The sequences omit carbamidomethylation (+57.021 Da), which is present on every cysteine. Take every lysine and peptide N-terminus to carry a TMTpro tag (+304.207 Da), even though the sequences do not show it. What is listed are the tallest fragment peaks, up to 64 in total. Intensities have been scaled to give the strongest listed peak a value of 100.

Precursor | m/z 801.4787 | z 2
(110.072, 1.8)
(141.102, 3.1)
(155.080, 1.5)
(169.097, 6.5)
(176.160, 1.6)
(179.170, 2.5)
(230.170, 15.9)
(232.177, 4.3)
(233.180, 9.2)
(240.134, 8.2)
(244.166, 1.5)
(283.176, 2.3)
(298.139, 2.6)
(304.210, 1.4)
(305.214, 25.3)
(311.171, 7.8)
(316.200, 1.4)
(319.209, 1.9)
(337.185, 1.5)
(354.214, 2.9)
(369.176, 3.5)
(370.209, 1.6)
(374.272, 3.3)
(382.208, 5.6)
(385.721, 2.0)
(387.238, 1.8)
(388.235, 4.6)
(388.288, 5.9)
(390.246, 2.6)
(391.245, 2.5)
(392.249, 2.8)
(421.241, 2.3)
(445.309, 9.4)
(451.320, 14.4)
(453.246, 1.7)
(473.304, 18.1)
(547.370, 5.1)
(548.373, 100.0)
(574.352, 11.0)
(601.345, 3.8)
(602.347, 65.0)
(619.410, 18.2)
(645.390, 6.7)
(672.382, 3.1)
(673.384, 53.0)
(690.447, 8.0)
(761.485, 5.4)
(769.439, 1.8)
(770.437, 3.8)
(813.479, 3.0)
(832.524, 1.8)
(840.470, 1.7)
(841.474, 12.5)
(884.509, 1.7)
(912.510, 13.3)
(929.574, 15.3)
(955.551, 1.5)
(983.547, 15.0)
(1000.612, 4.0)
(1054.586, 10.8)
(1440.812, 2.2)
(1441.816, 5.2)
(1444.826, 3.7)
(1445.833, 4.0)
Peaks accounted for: internal AP-28 141.102, internal AP 169.097, internal APA 240.134, internal EAP 298.139, whole tag 305.214, internal APAA 311.171, internal AEAP 369.176, a1 374.272, internal PAAAA 382.208, a2 445.309, y1 451.320, b2 473.304, y2 548.373, a3 574.352, b3 602.347, y3 619.410, a4 645.390, b4 673.384, y4 690.447, y5 761.485, b5 770.437, a6 813.479, y6 832.524, b6 841.474, b7 912.510, y7 929.574, a8 955.551, b8 983.547, y8 1000.612, b9 1054.586
ID: PAEAPAAAAPK
Conf.: high
Mods: only the fixed ones
Elemental formula: C60[13C]14H122N14[15N]4O20
Matched intensity: 81%
Protein's organism: Homo sapiens
Observed mass: 1600.943 Da

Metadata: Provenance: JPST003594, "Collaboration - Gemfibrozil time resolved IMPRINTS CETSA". The sample was obtained from Homo sapiens. Experimental condition: strain: PC3; fraction: 8. Enzyme used for proteolysis: trypsin. Acquisition details: instrument Q Exactive, fragmentation HCD.